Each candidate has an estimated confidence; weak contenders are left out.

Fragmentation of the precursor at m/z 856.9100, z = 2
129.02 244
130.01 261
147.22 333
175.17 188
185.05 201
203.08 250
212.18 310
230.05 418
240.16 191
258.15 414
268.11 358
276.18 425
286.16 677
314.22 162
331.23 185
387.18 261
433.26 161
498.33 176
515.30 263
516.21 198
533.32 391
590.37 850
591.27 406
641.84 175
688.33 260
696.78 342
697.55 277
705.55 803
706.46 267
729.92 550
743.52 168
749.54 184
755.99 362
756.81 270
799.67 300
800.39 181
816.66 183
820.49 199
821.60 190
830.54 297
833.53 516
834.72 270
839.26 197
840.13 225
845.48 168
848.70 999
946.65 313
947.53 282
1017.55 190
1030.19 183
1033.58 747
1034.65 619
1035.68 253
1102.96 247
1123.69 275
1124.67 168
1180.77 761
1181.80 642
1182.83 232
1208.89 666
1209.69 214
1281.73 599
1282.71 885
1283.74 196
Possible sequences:
#1 DSTQTFSLKDWQEK 99%
PTMs: none
Chemical formula: C75H113N19O27
Calculated mass: 1711.8053 Da
Precursor mass error: +0.1 ppm
Intensity explained: 48%
Cleavages seen: 9 of 13
Protein match: Serine aminopeptidase S33 domain-containing protein (TGME49_286580, S8F5C0)
Location: 405-418
Taxon: Toxoplasma gondii
Observed mass: 1711.805 Da
Residues whose order the peaks leave open: T3-Q4, K9-D10, W11-E13
Explained peaks:
ion	m/z
y(1)	147.22
a(2)	175.17
b(2)	203.08
a(3) or y(2)	276.18
b(3)-H2O	286.16
y(3)-NH3	387.18
b(5)-H2O	515.30
b(5)	533.32
y(4)	590.37
y(4) iso1	591.27
y(5)-NH3	688.33
y(5) or y(11) 2+	705.55
y(12) 2+	755.99
y(13) 2+	799.67
y(6)	833.53
y(6) iso1	834.72
y(7)	946.65
y(8)	1033.58
y(8) iso1	1034.65
b(10)	1123.69
b(10) iso1	1124.67
y(9)	1180.77
y(9) iso1	1181.80
y(10)	1281.73

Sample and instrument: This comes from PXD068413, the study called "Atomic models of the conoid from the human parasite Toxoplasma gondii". Sample species: Toxoplasma gondii. Proteins were cut into peptides with trypsin. What were the spectra measured on? Orbitrap Eclipse. Fragment m/z values are accurate only to about 0.5.